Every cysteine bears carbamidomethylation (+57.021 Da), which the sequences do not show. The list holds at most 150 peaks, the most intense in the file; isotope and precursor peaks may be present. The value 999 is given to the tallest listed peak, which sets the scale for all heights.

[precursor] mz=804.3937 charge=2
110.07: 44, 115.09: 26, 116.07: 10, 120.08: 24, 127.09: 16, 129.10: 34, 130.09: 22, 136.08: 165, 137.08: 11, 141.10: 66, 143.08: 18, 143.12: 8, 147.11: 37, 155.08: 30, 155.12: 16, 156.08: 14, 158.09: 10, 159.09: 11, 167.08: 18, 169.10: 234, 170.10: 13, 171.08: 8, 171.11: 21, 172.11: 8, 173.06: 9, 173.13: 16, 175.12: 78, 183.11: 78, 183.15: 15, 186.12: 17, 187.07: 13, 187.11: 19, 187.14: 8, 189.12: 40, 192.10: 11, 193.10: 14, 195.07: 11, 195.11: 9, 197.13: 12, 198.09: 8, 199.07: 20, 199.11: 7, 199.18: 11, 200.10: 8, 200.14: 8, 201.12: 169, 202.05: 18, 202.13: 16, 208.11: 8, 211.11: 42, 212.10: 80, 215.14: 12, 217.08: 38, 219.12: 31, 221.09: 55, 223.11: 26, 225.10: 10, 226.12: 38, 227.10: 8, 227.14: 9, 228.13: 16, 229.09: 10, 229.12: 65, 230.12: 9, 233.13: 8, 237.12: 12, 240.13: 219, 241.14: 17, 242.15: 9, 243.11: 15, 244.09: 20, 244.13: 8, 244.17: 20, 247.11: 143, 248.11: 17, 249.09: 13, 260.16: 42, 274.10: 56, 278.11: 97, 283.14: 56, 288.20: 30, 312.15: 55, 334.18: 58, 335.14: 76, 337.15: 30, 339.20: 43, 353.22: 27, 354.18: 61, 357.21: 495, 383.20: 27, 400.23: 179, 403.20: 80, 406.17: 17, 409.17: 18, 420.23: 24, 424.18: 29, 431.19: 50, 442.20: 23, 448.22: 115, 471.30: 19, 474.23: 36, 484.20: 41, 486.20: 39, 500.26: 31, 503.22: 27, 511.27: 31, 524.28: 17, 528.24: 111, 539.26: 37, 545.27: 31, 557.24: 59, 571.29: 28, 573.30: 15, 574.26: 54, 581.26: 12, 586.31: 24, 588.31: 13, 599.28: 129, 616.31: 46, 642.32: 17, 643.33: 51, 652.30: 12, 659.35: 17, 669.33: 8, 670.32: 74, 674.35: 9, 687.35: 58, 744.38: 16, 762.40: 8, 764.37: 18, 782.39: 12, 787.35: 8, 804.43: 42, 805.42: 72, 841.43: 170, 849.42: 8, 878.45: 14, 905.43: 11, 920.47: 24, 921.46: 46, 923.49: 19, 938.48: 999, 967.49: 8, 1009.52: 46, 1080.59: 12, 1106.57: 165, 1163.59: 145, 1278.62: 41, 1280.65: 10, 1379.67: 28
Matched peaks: y1 +R at 175.12 | y3 +PQ at 400.23 | y4 +W at 586.31 | y5 +G at 643.33 | y6 +T at 744.38 | y7 +P at 841.43 | y8 +P at 938.48 | y9 +A at 1009.52 | y10 +P at 1106.57 | y11 +G at 1163.59 | y12 +D at 1278.62 | y13 +T at 1379.67 | b2 +EV at 229.12 | y1-NH3 at 158.09 | y3-NH3 at 383.20 | y8-H2O at 920.47 | y8-NH3 at 921.46 | b2-H2O at 211.11 | b3-H2O at 312.15 | b5-H2O at 484.20 | b6-H2O at 581.26 | b7-H2O at 652.30 | a2 at 201.12 | GPA internal at 226.12 | TDG internal at 274.10 | PPTGW internal at 539.26 | imm(W) at 159.09 | a2 13C at 202.13 | b2 13C at 230.12
Best hit: EVTDGPAPPTGWPQR (99%)
Modified residues: none | Error: -0.7 ppm | Order not shown by the fragments: E1-V2, P13-Q14

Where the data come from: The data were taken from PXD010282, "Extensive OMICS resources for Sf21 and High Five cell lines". Organisms in this study: Spodoptera frugiperda and Trichoplusia ni. Digest: trypsin. Fragments with a clear isotope pattern were recalculated as singly charged ions.